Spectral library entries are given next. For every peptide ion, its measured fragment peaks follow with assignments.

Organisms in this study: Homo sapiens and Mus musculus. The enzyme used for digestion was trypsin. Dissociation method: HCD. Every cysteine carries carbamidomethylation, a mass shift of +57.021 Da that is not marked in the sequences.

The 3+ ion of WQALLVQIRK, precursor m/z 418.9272
mz 110.0711 intensity 11.9
mz 120.0806 intensity 33.9
mz 127.0862 intensity 2.7
mz 129.1020 intensity 14.3 [y_1-H2O+]
mz 130.0649 intensity 7.8
mz 130.0863 intensity 8.6 [y_1-NH3+]
mz 132.0806 intensity 32.5
mz 136.0758 intensity 14.6
mz 143.1177 intensity 11.9
mz 147.1128 intensity 12.6 [y_1+]
mz 152.0704 intensity 3.7
mz 155.0820 intensity 6.1
mz 157.1333 intensity 19.2 [internal AL-CO]
mz 158.0931 intensity 3.0
mz 159.0916 intensity 93.6 [immonium W]
mz 160.0764 intensity 3.1
mz 170.0599 intensity 100.0
mz 171.1131 intensity 4.5
mz 172.1078 intensity 6.3 [internal QA-CO]
mz 173.1287 intensity 3.0
mz 175.0871 intensity 2.7
mz 175.1190 intensity 18.3
mz 177.1034 intensity 4.9
mz 181.0602 intensity 2.7
mz 182.0930 intensity 4.8
mz 183.1120 intensity 2.8
mz 185.1282 intensity 14.7 [internal AL]
mz 185.1648 intensity 10.8
mz 187.0871 intensity 6.5
mz 197.1289 intensity 4.5
mz 199.1800 intensity 18.4 [internal LL-CO]
mz 200.1034 intensity 8.9 [internal QA]
mz 201.1236 intensity 7.1
mz 204.1129 intensity 12.4
mz 225.1017 intensity 3.9
mz 227.1759 intensity 6.7 [internal LL]
mz 238.0825 intensity 5.6
mz 262.1516 intensity 4.7
mz 263.6783 intensity 3.0
mz 264.1699 intensity 6.6 [y_4-NH3++]
mz 270.1933 intensity 3.7 [internal IR]
mz 272.1668 intensity 3.2
mz 272.6828 intensity 3.1 [y_4++]
mz 288.2034 intensity 8.9
mz 295.1776 intensity 3.6
mz 296.1615 intensity 5.7
mz 298.1162 intensity 9.3 [b_2-NH3+]
mz 298.2115 intensity 5.0 [internal ALL]
mz 303.2149 intensity 6.4 [y_2+]
mz 305.1554 intensity 4.6
mz 313.1867 intensity 7.0 [internal QAL]
mz 315.1444 intensity 8.8 [b_2+]
mz 322.2181 intensity 8.8 [y_5++]
mz 324.1358 intensity 2.8
mz 349.1879 intensity 3.4
mz 352.1301 intensity 4.8
mz 369.1549 intensity 6.3 [b_3-NH3+]
mz 378.7567 intensity 12.7 [y_6++]
mz 381.2488 intensity 6.0
mz 386.1825 intensity 11.5 [b_3+]
mz 387.2703 intensity 3.3
mz 398.2475 intensity 5.9 [internal QIR]
mz 399.2148 intensity 5.8
mz 409.2453 intensity 9.6
mz 416.2963 intensity 13.8 [y_3+]
mz 435.2985 intensity 6.2 [y_7++]
mz 437.2165 intensity 2.7
mz 452.2621 intensity 4.7
mz 462.2937 intensity 2.6
mz 465.2132 intensity 7.8
mz 470.8165 intensity 10.3 [y_8++]
mz 482.2412 intensity 8.0 [b_4-NH3+]
mz 492.2905 intensity 3.7
mz 497.3268 intensity 2.6
mz 499.2639 intensity 5.9 [b_4+]
mz 506.2757 intensity 6.6
mz 509.3300 intensity 2.6
mz 512.3004 intensity 3.4
mz 515.3289 intensity 9.2
mz 516.2566 intensity 2.7
mz 525.8456 intensity 12.7
mz 526.3367 intensity 27.7 [y_9-NH3++]
mz 527.3308 intensity 15.9 [y_4-NH3+]
mz 534.8488 intensity 3.7 [y_9++]
mz 544.3559 intensity 69.4 [y_4+]
mz 563.3328 intensity 4.0
mz 567.3282 intensity 3.2
mz 578.2982 intensity 5.4
mz 591.3517 intensity 3.2
mz 595.3268 intensity 6.1 [b_5-NH3+]
mz 609.2975 intensity 11.9
mz 612.3525 intensity 2.9 [b_5+]
mz 626.3979 intensity 4.2 [y_5-NH3+]
mz 628.4124 intensity 3.7
mz 643.4242 intensity 60.6 [y_5+]
mz 739.4833 intensity 2.7 [y_6-NH3+]
mz 741.5009 intensity 3.4
mz 756.5076 intensity 40.9 [y_6+]
mz 869.5923 intensity 16.0 [y_7+]
mz 940.6406 intensity 2.9 [y_8+]
Estimated probability: 0.99

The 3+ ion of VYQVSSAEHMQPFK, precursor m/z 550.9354
mz 110.0714 intensity 7.2 [immonium H]
mz 112.0871 intensity 3.0
mz 120.0809 intensity 5.5 [immonium F]
mz 129.0656 intensity 11.6
mz 129.1022 intensity 13.2 [y_1-H2O+]
mz 130.0861 intensity 4.0 [y_1-NH3+]
mz 131.1176 intensity 6.8
mz 136.0754 intensity 46.3 [immonium Y]
mz 141.0661 intensity 7.5
mz 147.1126 intensity 7.4 [y_1+]
mz 152.0347 intensity 4.7
mz 157.1330 intensity 4.3
mz 158.0926 intensity 4.9
mz 169.0605 intensity 31.4
mz 175.1187 intensity 25.7
mz 181.0975 intensity 3.6
mz 183.1127 intensity 12.7
mz 185.1286 intensity 7.2
mz 186.0871 intensity 99.8
mz 189.1244 intensity 3.8
mz 197.1289 intensity 5.0
mz 200.1031 intensity 5.9
mz 200.1393 intensity 8.9
mz 201.1235 intensity 6.0
mz 211.1082 intensity 3.0
mz 225.1237 intensity 4.3
mz 235.1440 intensity 23.7 [a_2+]
mz 242.1489 intensity 12.6
mz 254.1506 intensity 6.4
mz 256.1656 intensity 3.0
mz 263.1393 intensity 4.7 [b_2+]
mz 266.1246 intensity 3.2
mz 271.1814 intensity 25.9
mz 292.1286 intensity 4.7
mz 299.1708 intensity 11.4
mz 313.1868 intensity 9.6
mz 316.1981 intensity 3.3
mz 342.1278 intensity 11.6
mz 353.1809 intensity 3.0
mz 359.1979 intensity 3.7
mz 385.2556 intensity 2.8
mz 391.2370 intensity 10.0 [y_3+]
mz 410.2040 intensity 3.0
mz 429.1628 intensity 6.1
mz 433.2270 intensity 4.6
mz 441.7424 intensity 18.0
mz 445.5760 intensity 10.0
mz 481.2439 intensity 4.0
mz 485.2592 intensity 16.1
mz 494.2466 intensity 3.2 [y_8++]
mz 498.2693 intensity 2.9
mz 520.7773 intensity 32.3
mz 524.3267 intensity 5.6
mz 525.9588 intensity 13.1
mz 537.7591 intensity 3.4 [y_9++]
mz 541.3564 intensity 45.1
mz 545.7741 intensity 4.1
mz 577.3201 intensity 47.2
mz 581.2718 intensity 13.4 [y_10++]
mz 582.7815 intensity 3.9
mz 612.8375 intensity 100.0
mz 612.9658 intensity 3.8
mz 630.8037 intensity 7.6 [y_11++]
mz 645.8417 intensity 2.9
mz 647.8033 intensity 2.9
mz 656.3817 intensity 3.4
mz 659.3519 intensity 4.0
mz 667.8597 intensity 13.5
mz 668.3537 intensity 42.4
mz 676.8676 intensity 74.4
mz 684.3154 intensity 4.2
mz 685.8254 intensity 3.5 [y_12-H2O++]
mz 686.3246 intensity 12.0 [y_12-NH3++]
mz 701.3477 intensity 3.7
mz 704.3444 intensity 3.4
mz 710.3561 intensity 3.0
mz 711.3425 intensity 5.1
mz 715.8937 intensity 4.8
mz 733.4084 intensity 65.5
mz 771.3029 intensity 6.2
mz 776.3709 intensity 3.5 [y_13++]
mz 787.3913 intensity 7.5 [y_6+]
mz 794.3694 intensity 3.9
mz 812.3858 intensity 4.8
mz 824.4309 intensity 4.8
mz 865.4518 intensity 5.6
mz 870.3839 intensity 4.1
mz 882.4724 intensity 7.6
mz 883.4579 intensity 2.8
mz 916.4330 intensity 4.0 [y_7+]
mz 925.4454 intensity 3.3
mz 952.4769 intensity 5.1
mz 969.5046 intensity 3.9
mz 970.4681 intensity 3.8
mz 981.4062 intensity 4.8
mz 1023.5203 intensity 3.5
mz 1040.5433 intensity 3.0
mz 1074.5035 intensity 4.0 [y_9+]
mz 1161.5309 intensity 13.6 [y_10+]
mz 1260.6091 intensity 2.9 [y_11+]
Estimated probability: 0.99